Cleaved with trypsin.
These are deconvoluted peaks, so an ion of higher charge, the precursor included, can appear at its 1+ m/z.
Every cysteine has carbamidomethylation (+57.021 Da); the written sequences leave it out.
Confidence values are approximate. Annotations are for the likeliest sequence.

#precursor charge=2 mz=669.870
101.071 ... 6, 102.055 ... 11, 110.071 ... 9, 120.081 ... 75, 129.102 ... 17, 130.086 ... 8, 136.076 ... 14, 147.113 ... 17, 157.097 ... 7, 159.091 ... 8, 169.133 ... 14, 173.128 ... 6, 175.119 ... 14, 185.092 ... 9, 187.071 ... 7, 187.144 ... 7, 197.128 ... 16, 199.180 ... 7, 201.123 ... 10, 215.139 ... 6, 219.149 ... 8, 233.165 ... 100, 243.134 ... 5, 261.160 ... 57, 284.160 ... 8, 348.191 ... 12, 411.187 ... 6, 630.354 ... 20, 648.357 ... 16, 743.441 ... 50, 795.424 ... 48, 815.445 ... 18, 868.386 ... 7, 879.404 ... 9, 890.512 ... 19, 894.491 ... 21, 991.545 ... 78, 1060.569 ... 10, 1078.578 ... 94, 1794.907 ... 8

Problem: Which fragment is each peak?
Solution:
* 102.055 = imm(E)
* 120.081 = imm(F)
* 129.102 = y1-H2O
* 130.086 = y1-NH3
* 147.113 = y1
* 157.097 = int(SP-CO)
* 169.133 = int(PV-CO)
* 173.128 = int(IS-CO)
* 185.092 = int(SP)
* 197.128 = int(PV)
* 201.123 = int(IS)
* 233.165 = a2
* 261.160 = b2
* 284.160 = int(SPV)
* 348.191 = b3
* 648.357 = y6
* 795.424 = y7
* 894.491 = y8
* 991.545 = y9
* 1060.569 = y10-H2O
* 1078.578 = y10

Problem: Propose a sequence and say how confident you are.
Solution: FISPVFTSLAEK
Probability correct: 99%
Not ruled out: none